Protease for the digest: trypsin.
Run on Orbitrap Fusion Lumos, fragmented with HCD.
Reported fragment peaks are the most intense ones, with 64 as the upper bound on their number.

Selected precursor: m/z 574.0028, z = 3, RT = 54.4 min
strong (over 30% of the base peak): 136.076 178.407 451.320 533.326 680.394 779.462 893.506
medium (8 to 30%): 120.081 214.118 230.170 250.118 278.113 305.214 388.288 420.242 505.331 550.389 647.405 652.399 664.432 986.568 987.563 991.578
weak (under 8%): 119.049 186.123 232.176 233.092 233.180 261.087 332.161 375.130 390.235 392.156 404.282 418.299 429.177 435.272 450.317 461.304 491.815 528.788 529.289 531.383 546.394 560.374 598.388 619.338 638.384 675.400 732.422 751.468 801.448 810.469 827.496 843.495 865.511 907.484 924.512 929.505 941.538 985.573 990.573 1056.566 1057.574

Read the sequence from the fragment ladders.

For precursor m/z 574.0028 and charge 3+: neutral mass 1718.987 Da.

From the C-terminus, the y series, with water plus one proton (19.018) as its origin:
y1 451.320: +432.302 = K(+304.21)
y2 550.389: +99.069 = V
y3 664.432: +114.043 = N
y4 827.496: +163.064 = Y
y5 941.538: +114.042 = N
Whole peptide (MH+) minus the last y ion: 778.46 = a stretch of undetermined residues

Reading the b ions from the N-terminus, with a proton (1.007) as the start:
b1 420.242: +419.235 = D with the terminal +304.21
b2 533.326: +113.084 = L/I
b3 680.394: +147.068 = F
b4 779.462: +99.068 = V
b5 893.506: +114.044 = N
b6 1056.566: +163.060 = Y
The whole peptide (MH+ - H2O) lies 645.42 above the last b ion, matching a stretch of undetermined residues

The matching peptide is [TMTpro]-DLFVNYNVK[TMTpro]; 1718.985 Da is its calculated mass. The steps do not tell L from I, so the letters chosen there are not shown by the ladders.

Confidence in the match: 99%
Interpreted peaks:
680.394  b3
451.320  y1
136.076  imm. Y
533.326  b2
893.506  b5
779.462  b4
550.389  y2
664.432  y3
420.242  b1
120.081  imm. F
652.399  a3
278.113  int NY
647.405  y3-NH3
250.118  int NY-CO
305.214  cleaved tag
214.118  int VN
505.331  a2
827.496  y4
186.123  int VN-CO
924.512  y5-NH3
751.468  a4
865.511  a5
941.538  y5
810.469  y4-NH3
392.156  int NYN
1056.566  b6